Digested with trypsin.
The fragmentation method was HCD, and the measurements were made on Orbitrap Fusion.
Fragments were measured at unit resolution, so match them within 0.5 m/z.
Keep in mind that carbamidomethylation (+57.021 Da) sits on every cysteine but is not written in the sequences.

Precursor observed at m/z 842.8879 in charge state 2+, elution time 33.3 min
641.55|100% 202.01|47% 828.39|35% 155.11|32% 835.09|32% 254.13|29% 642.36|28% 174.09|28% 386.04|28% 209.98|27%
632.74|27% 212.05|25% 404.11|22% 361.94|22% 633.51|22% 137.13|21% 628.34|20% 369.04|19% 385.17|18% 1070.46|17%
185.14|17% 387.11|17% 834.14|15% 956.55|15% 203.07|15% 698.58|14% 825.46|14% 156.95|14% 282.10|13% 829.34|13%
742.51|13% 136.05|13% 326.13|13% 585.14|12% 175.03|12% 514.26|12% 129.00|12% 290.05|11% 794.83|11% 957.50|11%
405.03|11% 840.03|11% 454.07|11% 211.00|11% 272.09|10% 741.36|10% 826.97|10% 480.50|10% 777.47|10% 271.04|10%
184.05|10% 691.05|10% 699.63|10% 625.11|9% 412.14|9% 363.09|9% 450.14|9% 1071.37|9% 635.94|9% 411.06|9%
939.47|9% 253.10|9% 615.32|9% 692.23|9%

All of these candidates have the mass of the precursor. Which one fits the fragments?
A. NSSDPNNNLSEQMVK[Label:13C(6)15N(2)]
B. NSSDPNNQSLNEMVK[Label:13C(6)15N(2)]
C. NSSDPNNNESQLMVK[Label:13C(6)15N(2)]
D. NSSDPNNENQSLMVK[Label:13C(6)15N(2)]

B fits best.

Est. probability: 99%
What each peak is: 155.11: y_1, 254.13: y_2, 385.17: y_3, 514.26: y_4, 628.34: y_5, 741.36: y_6, 828.39: y_7, 956.55: y_8, 1070.46: y_9, 641.55: y_11(2+), 742.51: y_13(2+), 202.01: b_2, 404.11: b_4, 615.32: b_6, 939.47: y_8-NH3, 184.05: b_2-H2O, 271.04: b_3-H2O, 272.09: b_3-NH3, 386.04: b_4-H2O, 174.09: a_2, 834.14: precursor-H2O(2+), 829.34: y_7 13C, 957.50: y_8 13C, 1071.37: y_9 13C